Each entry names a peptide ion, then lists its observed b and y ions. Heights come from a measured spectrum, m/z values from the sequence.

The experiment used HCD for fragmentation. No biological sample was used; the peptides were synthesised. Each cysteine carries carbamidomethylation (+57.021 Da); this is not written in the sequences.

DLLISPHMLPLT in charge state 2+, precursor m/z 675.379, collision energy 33
1) (120.0655,0.18) [y1]
2) (229.1183,1.00) [b2]
3) (233.1496,0.03) [y2]
4) (330.2024,0.27) [y3]
5) (342.2024,0.60) [b3]
6) (443.2864,0.04) [y4]
7) (455.2864,0.06) [b4]
8) (510.7810,0.01) [b9^2]
9) (542.3184,0.02) [b5]
10) (559.3074,0.01) [b10^2]
11) (574.3269,0.01) [y5]
12) (711.3858,0.10) [y6]
13) (776.4301,0.15) [b7]
14) (808.4386,0.13) [y7]
15) (895.4706,0.20) [y8]
16) (907.4706,0.15) [b8]
17) (1008.5547,0.15) [y9]
18) (1020.5547,0.30) [b9]
19) (1117.6074,0.02) [b10]
20) (1121.6387,0.06) [y10]
21) (1230.6915,0.04) [b11]

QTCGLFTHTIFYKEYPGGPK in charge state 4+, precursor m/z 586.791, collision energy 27
1) (147.1128,0.09) [y1]
2) (228.1343,0.10) [y5^2]
3) (230.1135,0.12) [b2]
4) (244.1656,0.09) [y2]
5) (301.1870,0.17) [y3]
6) (438.2347,0.10) [y8^2]
7) (455.2613,0.39) [y5]
8) (512.9330,0.15) [y13^3]
9) (519.7664,0.07) [y9^2]
10) (546.6156,0.20) [y14^3]
11) (593.3006,0.20) [y10^2]
12) (595.6384,0.68) [y15^3]
13) (618.3246,0.25) [y6]
14) (633.3331,0.18) [y16^3]
15) (652.3402,1.00) [y17^3]
16) (700.3665,0.47) [y12^2]
17) (705.6838,0.57) [y18^3]
18) (739.3663,0.12) [y19^3]
19) (747.3672,0.44) [y7]
20) (768.8959,0.25) [y13^2]
21) (819.4197,0.29) [y14^2]
22) (892.9540,0.27) [y15^2]
23) (978.0067,0.10) [y17^2]

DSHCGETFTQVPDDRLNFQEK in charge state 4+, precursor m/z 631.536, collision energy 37
1) (147.1128,0.27) [y1]
2) (276.1554,0.09) [y2]
3) (340.1252,0.09) [b3]
4) (421.2106,0.05) [y10^3]
5) (467.7589,0.04) [y7^2]
6) (500.1558,0.06) [b4]
7) (525.2723,0.29) [y8^2]
8) (582.7858,0.06) [y9^2]
9) (631.3122,1.00) [y10^2]
10) (680.2853,0.04) [b12^2]
11) (680.8464,0.12) [y11^2]
12) (686.2198,0.13) [b6]
13) (778.4094,0.06) [y6]
14) (787.2675,0.11) [b7]
15) (1261.6172,0.12) [y10]

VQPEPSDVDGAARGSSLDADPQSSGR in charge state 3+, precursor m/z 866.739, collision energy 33
1) (228.1343,0.15) [b2]
2) (232.1404,0.04) [y2]
3) (631.3158,1.00) [y6]
4) (816.3903,0.28) [y17^2]
5) (817.3799,0.17) [y8]
6) (873.9037,0.11) [y18^2]
7) (923.4379,0.18) [y19^2]
8) (932.4068,0.03) [y9]
9) (980.9514,0.05) [y20^2]
10) (1024.4581,0.07) [b10]
11) (1024.4674,0.07) [y21^2]
12) (1072.9938,0.41) [y22^2]
13) (1137.5151,0.04) [y23^2]
14) (1186.0415,0.32) [y24^2]
15) (1276.5764,0.04) [y13]

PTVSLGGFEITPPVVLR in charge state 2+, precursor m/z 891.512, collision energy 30
1) (175.1190,0.09) [y1]
2) (199.1077,0.24) [b2]
3) (288.2030,0.07) [y2]
4) (298.1761,0.15) [b3]
5) (385.2082,0.30) [b4]
6) (387.2714,0.07) [y3]
7) (498.2922,0.09) [b5]
8) (555.3137,0.04) [b6]
9) (583.3926,0.06) [y5]
10) (612.3351,0.02) [b7]
11) (680.4454,0.77) [y6]
12) (759.4036,0.07) [b8]
13) (781.4930,0.53) [y7]
14) (888.4462,0.12) [b9]
15) (894.5771,0.35) [y8]
16) (1001.5302,0.06) [b10]
17) (1023.6197,0.37) [y9]
18) (1102.5779,0.09) [b11]
19) (1170.6881,0.20) [y10]
20) (1227.7096,0.35) [y11]
21) (1284.7311,1.00) [y12]
22) (1397.8151,0.21) [y13]
23) (1484.8472,0.31) [y14]
24) (1583.9155,0.07) [y15]

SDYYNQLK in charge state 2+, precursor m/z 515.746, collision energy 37
1) (147.1128,0.44) [y1]
2) (203.0663,0.76) [b2]
3) (260.1969,0.48) [y2]
4) (366.1296,0.11) [b3]
5) (388.2554,0.26) [y3]
6) (414.7162,0.01) [y6^2]
7) (502.2984,0.95) [y4]
8) (665.3617,1.00) [y5]
9) (828.4250,0.38) [y6]
10) (943.4520,0.06) [y7]

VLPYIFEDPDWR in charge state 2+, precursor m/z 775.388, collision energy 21
1) (175.1190,0.01) [y1]
2) (213.1598,0.04) [b2]
3) (310.2125,0.01) [b3]
4) (361.1983,0.05) [y2]
5) (473.2758,0.02) [b4]
6) (539.2536,0.01) [y8^2]
7) (573.2780,0.05) [y4]
8) (586.3599,0.04) [b5]
9) (620.7853,0.01) [y9^2]
10) (669.3117,1.00) [y10^2]
11) (688.3049,0.03) [y5]
12) (725.8537,0.03) [y11^2]
13) (733.4283,0.01) [b6]
14) (817.3475,0.04) [y6]
15) (862.4709,0.01) [b7]
16) (964.4159,0.10) [y7]
17) (1077.5000,0.04) [y8]
18) (1189.5775,0.01) [b10]
19) (1240.5634,0.01) [y9]
20) (1337.6161,0.05) [y10]
21) (1375.6569,0.01) [b11]

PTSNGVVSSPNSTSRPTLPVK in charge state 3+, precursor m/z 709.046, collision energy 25
1) (147.1128,0.43) [y1]
2) (199.1077,0.62) [b2]
3) (286.1397,0.13) [b3]
4) (343.2340,0.41) [y3]
5) (400.1827,0.21) [b4]
6) (457.2041,0.10) [b5]
7) (556.2725,0.35) [b6]
8) (648.8671,0.20) [y12^2]
9) (655.3409,0.17) [b7]
10) (692.3832,0.23) [y13^2]
11) (735.8992,0.55) [y14^2]
12) (785.4334,1.00) [y15^2]
13) (834.9676,0.19) [y16^2]
14) (863.4783,0.24) [y17^2]
15) (964.0158,0.24) [y19^2]
16) (1014.5397,0.09) [y20^2]
17) (1296.7271,0.12) [y12]

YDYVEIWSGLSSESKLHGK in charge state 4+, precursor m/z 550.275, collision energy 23
1) (147.1128,0.02) [y1]
2) (279.0975,0.08) [b2]
3) (335.2057,0.03) [y6^2]
4) (341.1932,0.02) [y3]
5) (410.5543,0.07) [y12^3]
6) (442.1609,0.07) [b3]
7) (472.5808,0.22) [y13^3]
8) (486.7591,0.07) [y9^2]
9) (510.2755,0.04) [y14^3]
10) (541.2293,0.04) [b4]
11) (543.3011,0.10) [y10^2]
12) (571.8118,0.52) [y11^2]
13) (615.3279,1.00) [y12^2]
14) (640.6669,0.02) [y17^3]
15) (670.2719,0.29) [b5]
16) (708.3675,0.37) [y13^2]
17) (764.9095,0.04) [y14^2]
18) (783.3560,0.22) [b6]
19) (829.4308,0.05) [y15^2]
20) (969.4352,0.04) [b7]
21) (972.5109,0.02) [y9]

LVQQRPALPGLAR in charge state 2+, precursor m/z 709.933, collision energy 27
1) (175.1190,0.67) [y1]
2) (213.1598,0.41) [b2]
3) (341.2183,0.22) [b3]
4) (513.3143,0.39) [y5]
5) (587.3588,0.10) [b11^2]
6) (625.3780,0.39) [b5]
7) (794.4883,1.00) [y8]
8) (906.5519,0.43) [b8]
9) (1244.7473,0.39) [b12]